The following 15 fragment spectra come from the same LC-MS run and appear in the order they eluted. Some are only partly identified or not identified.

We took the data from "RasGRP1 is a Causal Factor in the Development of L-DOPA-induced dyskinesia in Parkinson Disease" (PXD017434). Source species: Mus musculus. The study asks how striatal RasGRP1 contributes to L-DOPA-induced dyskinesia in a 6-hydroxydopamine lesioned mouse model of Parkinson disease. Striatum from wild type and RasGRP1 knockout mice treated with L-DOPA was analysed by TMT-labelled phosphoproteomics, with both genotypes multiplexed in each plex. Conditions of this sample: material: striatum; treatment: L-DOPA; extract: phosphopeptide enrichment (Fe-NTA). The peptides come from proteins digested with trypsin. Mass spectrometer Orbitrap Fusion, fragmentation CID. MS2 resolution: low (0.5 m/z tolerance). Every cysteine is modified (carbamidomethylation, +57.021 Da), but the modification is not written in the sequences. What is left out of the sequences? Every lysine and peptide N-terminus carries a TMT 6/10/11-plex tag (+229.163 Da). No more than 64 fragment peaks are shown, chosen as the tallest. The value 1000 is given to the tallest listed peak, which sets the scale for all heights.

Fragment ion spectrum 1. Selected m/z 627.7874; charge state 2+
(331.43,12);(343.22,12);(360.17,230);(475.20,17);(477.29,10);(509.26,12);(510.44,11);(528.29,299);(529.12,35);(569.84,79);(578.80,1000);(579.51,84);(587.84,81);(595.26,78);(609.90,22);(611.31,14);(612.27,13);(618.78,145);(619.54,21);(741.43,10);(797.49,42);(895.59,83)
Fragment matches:
360.17  y4
528.29  y6-H2O
529.12  y6-H2O iso1
578.80  precursor-H3PO4^2+
595.26  b3
611.31  b5-H3PO4
618.78  precursor-H2O^2+
797.49  b7-H3PO4
Shortlist:
  TS[Phospho]PGGADGGAR - 0.45
  TAGS[Phospho]PGDGGAR - 0.40
  another sequence or form - 0.15

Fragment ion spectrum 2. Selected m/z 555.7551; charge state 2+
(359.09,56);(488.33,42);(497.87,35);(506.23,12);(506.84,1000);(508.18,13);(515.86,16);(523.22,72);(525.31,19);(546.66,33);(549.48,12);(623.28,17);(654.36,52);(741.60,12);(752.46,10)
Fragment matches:
488.33  b2
506.84  precursor-H3PO4^2+
525.31  y5-H3PO4
546.66  precursor-H2O^2+
Shortlist:
  EEPS[Phospho]PSR - 0.50
  EEPSPS[Phospho]R - 0.10
  another sequence or form - 0.40

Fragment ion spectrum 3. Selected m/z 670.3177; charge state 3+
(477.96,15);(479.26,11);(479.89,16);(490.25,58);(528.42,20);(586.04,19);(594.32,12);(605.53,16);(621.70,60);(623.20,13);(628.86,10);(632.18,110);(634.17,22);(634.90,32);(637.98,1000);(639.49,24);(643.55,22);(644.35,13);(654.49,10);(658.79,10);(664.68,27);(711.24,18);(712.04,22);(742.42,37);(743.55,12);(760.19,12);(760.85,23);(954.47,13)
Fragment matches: nothing assigned
Shortlist: no confident match

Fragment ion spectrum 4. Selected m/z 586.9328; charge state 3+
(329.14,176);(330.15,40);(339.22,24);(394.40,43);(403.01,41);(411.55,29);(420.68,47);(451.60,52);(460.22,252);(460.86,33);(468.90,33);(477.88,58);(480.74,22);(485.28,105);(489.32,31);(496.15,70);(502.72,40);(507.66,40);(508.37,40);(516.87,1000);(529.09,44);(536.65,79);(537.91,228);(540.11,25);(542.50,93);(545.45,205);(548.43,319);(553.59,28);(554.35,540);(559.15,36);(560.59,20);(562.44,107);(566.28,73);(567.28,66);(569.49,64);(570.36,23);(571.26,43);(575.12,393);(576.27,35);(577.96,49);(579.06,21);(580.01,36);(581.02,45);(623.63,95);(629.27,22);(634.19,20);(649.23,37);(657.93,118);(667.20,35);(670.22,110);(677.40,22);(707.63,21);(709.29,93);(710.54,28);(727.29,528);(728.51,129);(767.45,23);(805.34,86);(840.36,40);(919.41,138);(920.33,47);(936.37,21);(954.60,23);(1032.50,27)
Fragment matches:
329.14  y3
420.68  y8^2+
460.22  b7^2+
485.28  y5-H3PO4
496.15  y4
516.87  b8^2+
545.45  b9^2+
554.35  precursor-H3PO4^3+
629.27  y7-H3PO4
670.22  y6
677.40  b5
727.29  y7
805.34  b6
840.36  y8
919.41  b7
920.33  b7 iso1
1032.50  b8
Shortlist:
  STGDSQNLGSSS[Phospho]PGR - 0.90
Calculated mass: 1757.7784 Da | Protein's organism: Mus musculus | Order taken from the database: S1-S5, P13-R15

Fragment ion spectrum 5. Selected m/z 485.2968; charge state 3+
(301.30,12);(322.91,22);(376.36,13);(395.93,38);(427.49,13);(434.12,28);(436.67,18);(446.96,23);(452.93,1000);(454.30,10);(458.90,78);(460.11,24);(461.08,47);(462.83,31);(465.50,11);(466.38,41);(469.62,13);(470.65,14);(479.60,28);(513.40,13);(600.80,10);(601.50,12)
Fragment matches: nothing assigned
Shortlist: no confident match

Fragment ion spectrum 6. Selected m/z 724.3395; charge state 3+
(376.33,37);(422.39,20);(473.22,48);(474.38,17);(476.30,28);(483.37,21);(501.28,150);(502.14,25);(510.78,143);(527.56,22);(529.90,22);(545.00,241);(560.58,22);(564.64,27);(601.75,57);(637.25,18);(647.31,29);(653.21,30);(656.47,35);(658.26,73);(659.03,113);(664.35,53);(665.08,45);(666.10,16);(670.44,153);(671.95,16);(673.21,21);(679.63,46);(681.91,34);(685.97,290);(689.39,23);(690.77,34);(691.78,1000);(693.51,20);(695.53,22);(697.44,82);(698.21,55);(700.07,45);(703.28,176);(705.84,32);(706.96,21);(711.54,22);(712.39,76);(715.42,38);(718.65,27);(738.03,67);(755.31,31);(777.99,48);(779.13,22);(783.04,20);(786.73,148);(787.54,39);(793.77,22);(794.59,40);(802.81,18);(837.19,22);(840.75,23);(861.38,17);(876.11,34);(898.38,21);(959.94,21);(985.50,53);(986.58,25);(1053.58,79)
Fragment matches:
376.33  y1
501.28  b3-H3PO4
502.14  b3-H3PO4 iso1
510.78  b7-H3PO4^2+
691.78  precursor-H3PO4^3+
697.44  b5-H3PO4
755.31  y4
786.73  y12^2+
898.38  b14^2+
1053.58  y8
Shortlist:
  TST[Phospho]PVRS[Phospho]PGGSTM[Oxidation]MK - 0.40
  TS[Phospho]TPVRS[Phospho]PGGSTM[Oxidation]MK - 0.20
  T[Phospho]STPVRS[Phospho]PGGSTM[Oxidation]MK - 0.20
  T[Phospho]STPVRS[Phospho]PGGSTMM[Oxidation]K - 0.15
Protein's organism: Mus musculus

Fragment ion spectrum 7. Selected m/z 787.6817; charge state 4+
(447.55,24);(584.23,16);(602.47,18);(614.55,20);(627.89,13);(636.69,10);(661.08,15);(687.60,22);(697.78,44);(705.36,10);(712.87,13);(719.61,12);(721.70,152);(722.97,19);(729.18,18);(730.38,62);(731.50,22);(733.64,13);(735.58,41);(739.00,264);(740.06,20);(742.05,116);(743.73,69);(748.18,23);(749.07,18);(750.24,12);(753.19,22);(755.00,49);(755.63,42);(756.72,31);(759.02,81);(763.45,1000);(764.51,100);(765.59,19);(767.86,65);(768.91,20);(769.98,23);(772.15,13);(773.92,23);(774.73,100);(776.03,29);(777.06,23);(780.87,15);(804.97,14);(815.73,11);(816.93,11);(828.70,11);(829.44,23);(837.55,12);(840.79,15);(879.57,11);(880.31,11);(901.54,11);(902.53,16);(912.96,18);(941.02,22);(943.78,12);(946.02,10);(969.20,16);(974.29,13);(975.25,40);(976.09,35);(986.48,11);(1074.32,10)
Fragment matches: nothing assigned
Shortlist: none found

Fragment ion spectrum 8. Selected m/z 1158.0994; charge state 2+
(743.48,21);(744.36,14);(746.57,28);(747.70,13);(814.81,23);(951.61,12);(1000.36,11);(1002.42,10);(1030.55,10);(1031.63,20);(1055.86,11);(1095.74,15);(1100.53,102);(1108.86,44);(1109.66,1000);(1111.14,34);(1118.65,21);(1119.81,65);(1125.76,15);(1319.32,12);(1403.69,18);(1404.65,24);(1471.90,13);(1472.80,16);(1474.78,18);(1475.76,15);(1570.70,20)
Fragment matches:
743.48  b3-H3PO4
746.57  y4
747.70  y4 iso1
814.81  b4-H3PO4
1100.53  y7-H2O
1118.65  y7
1471.90  b10-H3PO4
Shortlist:
  SKS[Phospho]APTSPCDQELK - 0.45
  S[Phospho]KSAPTSPCDQELK - 0.30
  SKSAPTS[Phospho]PCDQELK - 0.15
Protein's organism: Mus musculus

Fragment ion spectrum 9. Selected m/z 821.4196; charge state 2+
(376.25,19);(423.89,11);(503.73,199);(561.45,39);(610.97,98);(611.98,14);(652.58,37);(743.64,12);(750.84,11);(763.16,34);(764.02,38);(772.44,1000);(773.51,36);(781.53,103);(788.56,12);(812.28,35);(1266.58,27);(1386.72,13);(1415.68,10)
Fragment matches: nothing assigned
Shortlist: unidentified

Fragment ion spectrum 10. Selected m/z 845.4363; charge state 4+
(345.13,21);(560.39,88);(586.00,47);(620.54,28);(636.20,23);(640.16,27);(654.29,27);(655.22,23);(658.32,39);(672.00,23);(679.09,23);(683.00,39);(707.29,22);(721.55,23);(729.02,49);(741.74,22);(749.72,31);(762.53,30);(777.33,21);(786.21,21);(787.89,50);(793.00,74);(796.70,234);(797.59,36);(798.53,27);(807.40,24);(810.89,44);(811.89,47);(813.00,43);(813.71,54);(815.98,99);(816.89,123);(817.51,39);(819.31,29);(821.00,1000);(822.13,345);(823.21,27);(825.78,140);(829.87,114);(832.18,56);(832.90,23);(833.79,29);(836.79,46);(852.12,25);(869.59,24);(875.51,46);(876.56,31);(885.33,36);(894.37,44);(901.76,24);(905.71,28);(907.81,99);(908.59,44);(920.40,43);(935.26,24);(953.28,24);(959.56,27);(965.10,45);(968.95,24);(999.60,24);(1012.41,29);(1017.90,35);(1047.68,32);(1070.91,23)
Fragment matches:
345.13  b1
560.39  y3
816.89  y19^3+
821.00  precursor-H3PO4^4+
907.81  b20-H3PO4^3+
Shortlist:
  DKTESVTSGPLS[Phospho]PEGSPSKS[Phospho]PSK - 0.30
  DKTESVTSGPLS[Phospho]PEGS[Phospho]PSKSPSK - 0.15
  DKTESVTSGPLSPEGS[Phospho]PSKS[Phospho]PSK - 0.05
  DKTESVTS[Phospho]GPLSPEGSPSKS[Phospho]PSK - 0.05
  another sequence or form - 0.45

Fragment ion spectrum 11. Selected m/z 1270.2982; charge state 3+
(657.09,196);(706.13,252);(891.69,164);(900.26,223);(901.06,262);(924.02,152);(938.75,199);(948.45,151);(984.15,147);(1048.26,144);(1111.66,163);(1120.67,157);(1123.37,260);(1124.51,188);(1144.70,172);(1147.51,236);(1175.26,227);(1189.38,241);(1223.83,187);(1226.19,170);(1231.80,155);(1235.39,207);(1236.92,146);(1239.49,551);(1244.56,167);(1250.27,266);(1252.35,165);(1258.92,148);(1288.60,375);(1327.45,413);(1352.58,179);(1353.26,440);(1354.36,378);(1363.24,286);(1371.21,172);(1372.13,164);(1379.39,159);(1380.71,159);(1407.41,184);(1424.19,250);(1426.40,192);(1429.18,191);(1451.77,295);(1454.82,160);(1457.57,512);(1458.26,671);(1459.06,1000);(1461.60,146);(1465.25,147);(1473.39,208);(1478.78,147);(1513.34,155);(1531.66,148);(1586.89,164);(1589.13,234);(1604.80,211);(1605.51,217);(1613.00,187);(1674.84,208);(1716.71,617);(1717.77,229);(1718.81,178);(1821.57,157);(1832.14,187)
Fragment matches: nothing assigned
Shortlist: unassigned

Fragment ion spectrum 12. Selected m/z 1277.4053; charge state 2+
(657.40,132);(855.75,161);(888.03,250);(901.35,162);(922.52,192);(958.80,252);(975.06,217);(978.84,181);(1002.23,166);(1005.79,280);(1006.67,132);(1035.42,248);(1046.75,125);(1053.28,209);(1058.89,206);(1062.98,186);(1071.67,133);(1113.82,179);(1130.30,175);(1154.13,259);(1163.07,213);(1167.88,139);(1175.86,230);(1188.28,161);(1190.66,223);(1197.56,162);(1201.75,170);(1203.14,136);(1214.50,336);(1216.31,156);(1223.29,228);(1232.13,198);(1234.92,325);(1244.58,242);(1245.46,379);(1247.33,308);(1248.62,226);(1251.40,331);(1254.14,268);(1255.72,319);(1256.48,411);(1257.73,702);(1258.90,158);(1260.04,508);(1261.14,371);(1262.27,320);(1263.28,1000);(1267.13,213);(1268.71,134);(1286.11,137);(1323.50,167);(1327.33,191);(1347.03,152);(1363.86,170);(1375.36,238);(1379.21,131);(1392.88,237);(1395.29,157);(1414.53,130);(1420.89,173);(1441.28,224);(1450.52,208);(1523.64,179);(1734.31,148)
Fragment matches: nothing assigned
Shortlist: not identified

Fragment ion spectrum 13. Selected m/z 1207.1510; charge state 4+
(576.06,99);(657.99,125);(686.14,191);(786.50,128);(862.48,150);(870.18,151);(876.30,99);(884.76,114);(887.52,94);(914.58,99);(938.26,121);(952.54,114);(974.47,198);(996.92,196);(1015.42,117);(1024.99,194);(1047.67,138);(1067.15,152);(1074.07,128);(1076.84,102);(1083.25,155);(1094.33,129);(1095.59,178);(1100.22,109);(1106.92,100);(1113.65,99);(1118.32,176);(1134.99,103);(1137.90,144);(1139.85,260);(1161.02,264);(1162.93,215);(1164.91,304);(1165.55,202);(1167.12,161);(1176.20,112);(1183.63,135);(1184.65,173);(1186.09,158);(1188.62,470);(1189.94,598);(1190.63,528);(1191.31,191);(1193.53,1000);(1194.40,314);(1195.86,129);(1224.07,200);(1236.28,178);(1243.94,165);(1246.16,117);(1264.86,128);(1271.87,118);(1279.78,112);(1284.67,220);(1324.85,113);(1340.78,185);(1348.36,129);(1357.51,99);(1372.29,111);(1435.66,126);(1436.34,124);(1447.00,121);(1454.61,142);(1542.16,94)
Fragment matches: nothing assigned
Shortlist: unknown

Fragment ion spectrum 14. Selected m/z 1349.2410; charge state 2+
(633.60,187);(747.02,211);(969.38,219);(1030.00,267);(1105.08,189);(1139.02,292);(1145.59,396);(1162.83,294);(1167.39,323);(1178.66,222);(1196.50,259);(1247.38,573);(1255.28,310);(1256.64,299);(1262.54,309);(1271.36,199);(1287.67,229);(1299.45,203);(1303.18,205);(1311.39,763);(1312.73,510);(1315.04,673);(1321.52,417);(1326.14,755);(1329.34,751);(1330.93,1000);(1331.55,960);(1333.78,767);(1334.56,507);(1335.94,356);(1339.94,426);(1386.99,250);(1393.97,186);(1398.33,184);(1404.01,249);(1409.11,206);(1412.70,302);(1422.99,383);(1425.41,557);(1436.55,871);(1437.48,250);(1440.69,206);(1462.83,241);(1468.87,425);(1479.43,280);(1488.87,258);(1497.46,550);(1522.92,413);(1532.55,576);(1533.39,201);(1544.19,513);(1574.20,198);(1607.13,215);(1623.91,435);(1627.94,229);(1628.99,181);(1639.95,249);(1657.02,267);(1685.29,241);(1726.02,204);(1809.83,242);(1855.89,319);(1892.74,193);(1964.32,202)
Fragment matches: nothing assigned
Shortlist: none found

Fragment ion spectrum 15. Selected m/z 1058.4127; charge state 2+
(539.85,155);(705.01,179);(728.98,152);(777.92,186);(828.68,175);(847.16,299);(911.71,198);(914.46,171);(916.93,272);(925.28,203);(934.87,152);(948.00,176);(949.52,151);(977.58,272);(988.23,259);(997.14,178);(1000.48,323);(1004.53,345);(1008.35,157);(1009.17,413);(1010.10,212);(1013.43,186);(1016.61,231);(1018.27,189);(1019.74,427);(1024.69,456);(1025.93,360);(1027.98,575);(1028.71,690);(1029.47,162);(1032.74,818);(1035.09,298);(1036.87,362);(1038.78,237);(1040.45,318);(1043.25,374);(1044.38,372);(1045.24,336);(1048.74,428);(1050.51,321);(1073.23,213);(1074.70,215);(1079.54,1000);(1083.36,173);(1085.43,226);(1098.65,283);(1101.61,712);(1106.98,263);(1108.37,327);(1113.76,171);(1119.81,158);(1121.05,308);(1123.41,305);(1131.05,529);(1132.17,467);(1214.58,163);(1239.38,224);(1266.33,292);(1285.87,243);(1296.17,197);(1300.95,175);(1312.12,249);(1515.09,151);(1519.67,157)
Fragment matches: nothing assigned
Shortlist: none found